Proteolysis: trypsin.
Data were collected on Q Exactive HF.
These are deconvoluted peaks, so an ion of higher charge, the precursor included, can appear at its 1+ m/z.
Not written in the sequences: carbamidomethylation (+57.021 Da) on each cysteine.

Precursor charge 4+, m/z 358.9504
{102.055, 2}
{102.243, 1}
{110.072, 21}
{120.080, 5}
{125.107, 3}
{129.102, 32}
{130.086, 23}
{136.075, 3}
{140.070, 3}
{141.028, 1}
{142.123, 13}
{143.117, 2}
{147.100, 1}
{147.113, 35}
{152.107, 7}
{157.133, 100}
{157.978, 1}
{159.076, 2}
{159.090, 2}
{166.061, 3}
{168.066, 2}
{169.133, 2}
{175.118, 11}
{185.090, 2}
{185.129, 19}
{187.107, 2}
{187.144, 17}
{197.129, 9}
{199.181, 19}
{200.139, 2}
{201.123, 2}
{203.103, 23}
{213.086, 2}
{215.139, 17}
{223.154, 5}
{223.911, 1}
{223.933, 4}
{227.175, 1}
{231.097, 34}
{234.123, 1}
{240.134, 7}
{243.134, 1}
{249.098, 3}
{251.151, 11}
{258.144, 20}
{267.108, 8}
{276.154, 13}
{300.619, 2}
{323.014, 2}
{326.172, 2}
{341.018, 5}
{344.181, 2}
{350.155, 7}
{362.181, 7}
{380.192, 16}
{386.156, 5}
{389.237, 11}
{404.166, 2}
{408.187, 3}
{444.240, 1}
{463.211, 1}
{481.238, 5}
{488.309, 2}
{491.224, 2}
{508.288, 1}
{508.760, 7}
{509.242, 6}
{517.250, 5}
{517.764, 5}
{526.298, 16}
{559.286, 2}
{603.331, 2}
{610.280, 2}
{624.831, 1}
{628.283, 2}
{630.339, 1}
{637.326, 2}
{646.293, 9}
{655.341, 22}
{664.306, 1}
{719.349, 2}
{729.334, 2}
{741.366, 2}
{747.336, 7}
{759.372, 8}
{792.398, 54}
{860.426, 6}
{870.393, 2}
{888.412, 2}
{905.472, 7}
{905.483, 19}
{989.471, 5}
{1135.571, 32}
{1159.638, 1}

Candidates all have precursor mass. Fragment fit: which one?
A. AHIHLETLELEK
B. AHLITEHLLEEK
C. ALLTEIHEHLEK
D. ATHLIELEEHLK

Candidate C.

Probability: 0.99
Peak identities: imm. E = 102.055, imm. H = 110.072, y1-H2O = 129.102, y1-NH3 = 130.086, y1 = 147.113, a2 = 157.133, b2 = 185.129, int(LT-CO) = 187.144, int(LT-H2O) = 197.129, int(LL-CO) = 199.181, int(TE-CO) = 203.103, int(TE-H2O) = 213.086, int(LT) = 215.139, int(IH-CO) = 223.154, int(LL) = 227.175, int(TE) = 231.097, int(EI) = 243.134, int(HE-H2O) = 249.098, int(IH) = 251.151, y2-H2O = 258.144, int(HE) = 267.108, y2 = 276.154, int(LTE-H2O) = 326.172, int(LTE) = 344.181, int(EIH-H2O) = 362.181, int(EIH) = 380.192, int(HEH-H2O) = 386.156, y3 = 389.237, int(HEH) = 404.166, y7-H2O++ = 444.240, int(TEIH) = 481.238, y4-H2O = 508.288, y8-H2O++ = 508.760, int(IHEH) = 517.250, y8++ = 517.764, y4 = 526.298, y9-H2O++ = 559.286, y10++ = 624.831, y5-H2O = 637.326, y5 = 655.341, y6 = 792.398, y7 = 905.483, y9 = 1135.571